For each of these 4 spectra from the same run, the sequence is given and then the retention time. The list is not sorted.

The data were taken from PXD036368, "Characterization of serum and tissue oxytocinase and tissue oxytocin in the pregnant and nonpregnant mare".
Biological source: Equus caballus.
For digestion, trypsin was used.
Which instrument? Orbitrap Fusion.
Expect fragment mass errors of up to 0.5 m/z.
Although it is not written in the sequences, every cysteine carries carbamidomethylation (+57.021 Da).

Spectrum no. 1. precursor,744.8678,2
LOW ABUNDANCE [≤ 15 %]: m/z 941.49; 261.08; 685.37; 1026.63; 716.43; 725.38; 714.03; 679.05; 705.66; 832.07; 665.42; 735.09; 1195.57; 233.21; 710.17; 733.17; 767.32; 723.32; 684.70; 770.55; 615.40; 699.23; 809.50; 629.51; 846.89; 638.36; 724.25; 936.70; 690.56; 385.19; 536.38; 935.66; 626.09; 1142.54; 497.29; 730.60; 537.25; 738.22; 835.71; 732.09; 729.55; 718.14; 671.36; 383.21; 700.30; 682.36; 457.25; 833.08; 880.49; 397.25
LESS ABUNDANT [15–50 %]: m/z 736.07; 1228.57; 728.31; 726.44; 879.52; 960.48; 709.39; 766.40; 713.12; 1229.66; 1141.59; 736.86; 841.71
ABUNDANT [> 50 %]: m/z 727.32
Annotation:
536.38	y4
665.42	y5 +E
766.40	y6 +T
879.52	y7 +L
1026.63	y8 +F
1141.59	y9 +D
1228.57	y10 +S
671.36	y11^2 +L
261.08	b2 +M(+15.99)L
723.32	b6
1195.57	b10
233.21	a2
736.07	p-H2O^2
767.32	y6 iso1
880.49	y7 iso1
1142.54	y9 iso1
1229.66	y10 iso1
Top hit: M(+15.99)LSDFLTEELFK
ID confidence: 0.99
Recorded at 49.8 min

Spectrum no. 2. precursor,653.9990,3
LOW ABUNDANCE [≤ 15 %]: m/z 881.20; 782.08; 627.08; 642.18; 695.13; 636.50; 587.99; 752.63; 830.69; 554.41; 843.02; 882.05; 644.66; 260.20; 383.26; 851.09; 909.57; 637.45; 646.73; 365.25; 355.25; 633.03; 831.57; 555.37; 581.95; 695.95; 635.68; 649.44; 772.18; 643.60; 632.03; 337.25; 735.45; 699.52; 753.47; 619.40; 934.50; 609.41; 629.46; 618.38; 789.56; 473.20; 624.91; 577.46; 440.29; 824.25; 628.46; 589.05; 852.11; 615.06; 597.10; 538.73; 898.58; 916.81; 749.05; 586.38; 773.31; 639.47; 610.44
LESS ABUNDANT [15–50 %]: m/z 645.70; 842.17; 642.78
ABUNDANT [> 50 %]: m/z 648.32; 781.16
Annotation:
260.20	y2 +LK
645.70	y11^2
695.13	y12^2 +V
752.63	y13^2 +D
781.16	y14^2 +G
830.69	y15^2 +V
881.20	y16^2 +T
851.09	b16^2
636.50	y11-H2O^2
383.26	b4-NH3
842.17	b16-H2O^2
648.32	p-H2O^3
Top hit: QATVGDVNTERPGM(+15.99)LDLK
ID confidence: 0.98
Recorded at 20.4 min

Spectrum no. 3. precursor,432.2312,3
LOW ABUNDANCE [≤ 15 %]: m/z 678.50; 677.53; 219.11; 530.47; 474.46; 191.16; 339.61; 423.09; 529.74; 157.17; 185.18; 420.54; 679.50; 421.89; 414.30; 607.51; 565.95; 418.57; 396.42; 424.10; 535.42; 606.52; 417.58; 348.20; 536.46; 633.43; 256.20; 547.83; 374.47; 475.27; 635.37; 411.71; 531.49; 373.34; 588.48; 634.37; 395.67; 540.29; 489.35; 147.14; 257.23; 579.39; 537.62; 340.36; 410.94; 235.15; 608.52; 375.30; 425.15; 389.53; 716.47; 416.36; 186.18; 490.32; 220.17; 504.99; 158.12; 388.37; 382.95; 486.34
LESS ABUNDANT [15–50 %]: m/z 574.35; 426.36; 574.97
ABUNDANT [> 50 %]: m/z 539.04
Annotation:
417.58	y7^2
474.46	y8^2 +L
539.04	y9^2 +E
574.35	y10^2 +A
219.11	b2 +FA
574.97	b5 +ELN
426.36	p-H2O^3
Top hit: FAELNSPNKFK
ID confidence: 0.99
Recorded at 15.8 min

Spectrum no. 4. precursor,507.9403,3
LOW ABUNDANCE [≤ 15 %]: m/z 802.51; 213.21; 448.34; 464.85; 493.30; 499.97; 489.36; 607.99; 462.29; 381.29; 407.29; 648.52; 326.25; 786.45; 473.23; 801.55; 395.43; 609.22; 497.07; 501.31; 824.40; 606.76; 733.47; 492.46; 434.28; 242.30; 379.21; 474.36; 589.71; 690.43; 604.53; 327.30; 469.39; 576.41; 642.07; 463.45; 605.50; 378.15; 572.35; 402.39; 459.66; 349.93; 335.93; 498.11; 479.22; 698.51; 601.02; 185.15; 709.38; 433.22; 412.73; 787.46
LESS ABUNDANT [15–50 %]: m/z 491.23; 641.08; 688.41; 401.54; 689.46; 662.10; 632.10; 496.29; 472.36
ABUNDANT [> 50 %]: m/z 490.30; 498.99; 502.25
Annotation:
379.21	y3 +FGR
493.30	y4 +N
709.38	y6 +DT
824.40	y7 +D
412.73	y7^2
469.39	y8^2 +I
641.08	y11^2 +PVF
242.30	b2 +IK
698.51	b6
349.93	b6^2
407.29	b7^2 +D
464.85	b8^2 +D
572.35	b10^2 +TN
502.25	p-H2O^3
Top hit: IKPVFIDDTNFGR
ID confidence: 0.99
Recorded at 28.6 min